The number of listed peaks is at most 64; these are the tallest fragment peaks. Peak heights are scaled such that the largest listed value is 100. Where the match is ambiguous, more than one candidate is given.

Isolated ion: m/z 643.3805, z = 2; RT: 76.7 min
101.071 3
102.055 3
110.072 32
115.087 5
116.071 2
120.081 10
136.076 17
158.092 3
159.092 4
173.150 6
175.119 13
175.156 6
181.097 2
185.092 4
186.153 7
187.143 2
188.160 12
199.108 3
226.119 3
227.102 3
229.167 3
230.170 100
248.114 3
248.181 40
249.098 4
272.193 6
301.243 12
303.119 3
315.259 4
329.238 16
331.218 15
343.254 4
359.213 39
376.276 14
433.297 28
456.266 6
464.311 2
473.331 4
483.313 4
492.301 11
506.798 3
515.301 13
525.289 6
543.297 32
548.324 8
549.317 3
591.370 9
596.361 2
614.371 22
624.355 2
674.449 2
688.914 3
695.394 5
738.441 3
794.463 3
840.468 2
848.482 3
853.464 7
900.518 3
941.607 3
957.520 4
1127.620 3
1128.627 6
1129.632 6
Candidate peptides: {"[TMT6plex]-VYVFN[Deamidated]GK[TMT6plex]": "99%"}
Theoretical neutral mass: 1284.7484 Da
Precursor mass error: -1.5 ppm
Intensity explained: 41%
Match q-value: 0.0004
Species: Bos taurus
Assignments: 376.28 = y1+, 433.30 = y2+, 548.32 = y3+, 695.39 = y4+, 794.46 = y5+, 957.52 = y6+, 329.24 = b1+, 492.30 = b2+, 591.37 = b3+, 738.44 = b4+, 853.46 = b5+, 301.24 = a1+, 464.31 = a2+, 120.08 = imm F, 136.08 = imm Y, 230.17 = whole tag

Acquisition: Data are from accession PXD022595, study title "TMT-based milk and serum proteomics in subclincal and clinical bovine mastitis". Source species: Bos taurus. Naturally occurring bovine mastitis was studied by quantifying milk and serum proteome changes in healthy cows, cows with subclinical mastitis and cows with clinical mastitis. Samples from individual cows were TMT sixplex labelled together with a pooled internal standard and analysed by shotgun LC-MS/MS; these runs are the serum sets. Sample conditions: material: serum. Peptides were produced with trypsin as the protease. The mass spectrometer used for acquisition was Q Exactive.